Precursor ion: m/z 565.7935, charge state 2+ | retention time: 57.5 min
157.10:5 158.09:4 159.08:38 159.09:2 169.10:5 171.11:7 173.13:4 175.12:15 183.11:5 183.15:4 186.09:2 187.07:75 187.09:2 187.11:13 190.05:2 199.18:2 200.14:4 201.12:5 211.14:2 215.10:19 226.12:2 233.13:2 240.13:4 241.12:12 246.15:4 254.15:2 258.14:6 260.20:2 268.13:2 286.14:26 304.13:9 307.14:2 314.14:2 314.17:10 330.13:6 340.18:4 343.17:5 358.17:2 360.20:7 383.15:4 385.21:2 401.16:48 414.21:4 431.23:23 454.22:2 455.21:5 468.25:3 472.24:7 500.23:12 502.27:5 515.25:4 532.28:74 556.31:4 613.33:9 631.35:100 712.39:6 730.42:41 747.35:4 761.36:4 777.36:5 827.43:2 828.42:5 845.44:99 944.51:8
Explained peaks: 158.09 [y1-NH3], 159.08 [a2], 171.11 [int(AV)], 173.13 [int(VT-CO)], 175.12 [y1], 183.11 [int(VT-H2O)], 186.09 [int(AN)], 187.07 [b2], 187.11 [int(VD-CO)], 201.12 [int(VT)], 215.10 [int(VD)], 246.15 [y2], 258.14 [a3], 268.13 [b3-H2O], 286.14 [b3], 314.17 [int(VDV)], 343.17 [y3-NH3], 358.17 [int(TANA)], 360.20 [y3], 383.15 [b4-H2O], 385.21 [int(AVDV)], 401.16 [b4], 414.21 [y4-NH3], 431.23 [y4], 472.24 [a5], 500.23 [b5], 515.25 [y5-NH3], 532.28 [y5], 631.35 [y6], 730.42 [y7], 827.43 [y8-H2O], 828.42 [y8-NH3], 845.44 [y8], 944.51 [y9]
Best hit: DAVDVVTANAR
Probability: 0.99
Mods: none
Mass error: -0.3 ppm
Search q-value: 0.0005
Precursor neutral mass: 1129.572 Da
Residues the ladder does not order: D1-A2

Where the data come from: The protease used was trypsin. Instrument used: Q Exactive. Fragmentation used: HCD.